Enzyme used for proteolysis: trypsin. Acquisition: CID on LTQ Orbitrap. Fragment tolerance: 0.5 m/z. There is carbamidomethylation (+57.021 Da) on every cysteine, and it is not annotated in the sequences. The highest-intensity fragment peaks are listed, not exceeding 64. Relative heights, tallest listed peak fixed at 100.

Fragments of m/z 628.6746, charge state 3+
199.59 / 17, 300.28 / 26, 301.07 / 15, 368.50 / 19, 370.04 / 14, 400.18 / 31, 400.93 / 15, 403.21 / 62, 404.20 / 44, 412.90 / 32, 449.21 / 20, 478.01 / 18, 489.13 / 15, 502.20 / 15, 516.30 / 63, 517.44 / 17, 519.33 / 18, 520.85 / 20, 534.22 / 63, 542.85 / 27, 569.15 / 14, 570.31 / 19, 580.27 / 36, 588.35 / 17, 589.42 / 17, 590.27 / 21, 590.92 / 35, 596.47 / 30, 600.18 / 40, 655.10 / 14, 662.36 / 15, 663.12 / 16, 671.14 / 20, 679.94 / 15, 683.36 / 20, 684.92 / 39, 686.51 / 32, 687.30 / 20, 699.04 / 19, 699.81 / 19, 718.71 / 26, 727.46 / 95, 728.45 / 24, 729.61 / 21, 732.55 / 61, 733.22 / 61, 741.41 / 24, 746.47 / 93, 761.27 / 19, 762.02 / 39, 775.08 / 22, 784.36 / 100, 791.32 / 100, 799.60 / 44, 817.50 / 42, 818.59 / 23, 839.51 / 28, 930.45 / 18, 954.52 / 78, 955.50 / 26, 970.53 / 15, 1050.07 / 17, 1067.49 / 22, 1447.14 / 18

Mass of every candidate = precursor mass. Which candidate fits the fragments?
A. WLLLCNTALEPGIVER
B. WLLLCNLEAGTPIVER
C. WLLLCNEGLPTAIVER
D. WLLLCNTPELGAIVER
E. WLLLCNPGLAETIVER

Best fit: E
Matched b and y fragment ions: 10 for A, 8 for B, 10 for C, 8 for D and 13 for E.

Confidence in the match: 99%
Labelled peaks:
403.21  y3
516.30  y4
746.47  y6
817.50  y7
930.45  y8
542.85  y10++
600.18  y11++
679.94  y12++
300.28  b2
686.51  b5
954.52  b8
478.01  b8++
534.22  b9++
684.92  b12++
741.41  b13++
791.32  b14++
970.53  y9-NH3
732.55  b13-H2O++
517.44  y4 isotope
818.59  y7 isotope
955.50  b8 isotope